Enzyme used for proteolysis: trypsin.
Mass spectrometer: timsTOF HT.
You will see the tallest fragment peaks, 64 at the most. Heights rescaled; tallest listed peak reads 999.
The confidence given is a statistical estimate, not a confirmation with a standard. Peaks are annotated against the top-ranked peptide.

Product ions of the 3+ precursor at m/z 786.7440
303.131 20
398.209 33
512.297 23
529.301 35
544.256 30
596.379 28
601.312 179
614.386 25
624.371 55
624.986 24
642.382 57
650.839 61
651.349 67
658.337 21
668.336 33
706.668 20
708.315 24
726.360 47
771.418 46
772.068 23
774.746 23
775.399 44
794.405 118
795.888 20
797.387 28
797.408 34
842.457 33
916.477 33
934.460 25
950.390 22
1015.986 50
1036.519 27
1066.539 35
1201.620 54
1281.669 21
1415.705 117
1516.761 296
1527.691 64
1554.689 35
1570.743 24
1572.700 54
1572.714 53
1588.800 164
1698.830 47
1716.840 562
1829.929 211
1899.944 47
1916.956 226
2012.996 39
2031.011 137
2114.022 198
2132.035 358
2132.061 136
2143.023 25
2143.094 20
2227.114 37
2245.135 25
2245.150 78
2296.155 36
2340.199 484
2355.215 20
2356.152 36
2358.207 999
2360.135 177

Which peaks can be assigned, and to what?
int. TNS	303.13
b5	529.30
y11++	601.31
a6	614.39
b6-H2O	624.37
b6	642.38
y12++	650.84
y6	726.36
b7	771.42
y15++	794.41
y7	797.39
b8	842.46
y8	934.46
y19++	1015.99
y20++	1066.54
y11	1201.62
y13	1415.71
y14	1516.76
y15-NH3	1570.74
y16-H2O	1698.83
y16	1716.84
y17	1829.93
y18-NH3	1899.94
y18	1916.96
y19-H2O	2013.00
y19	2031.01
y20-H2O	2114.02
y20	2132.04
y21-H2O	2227.11
y21	2245.14
parent	2358.21

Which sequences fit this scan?
1. LLTNSLEATDVPAVHAGYAPYR (0.99)

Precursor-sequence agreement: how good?
Since the calculated m/z is 786.7411, the error works out to +3.6 ppm.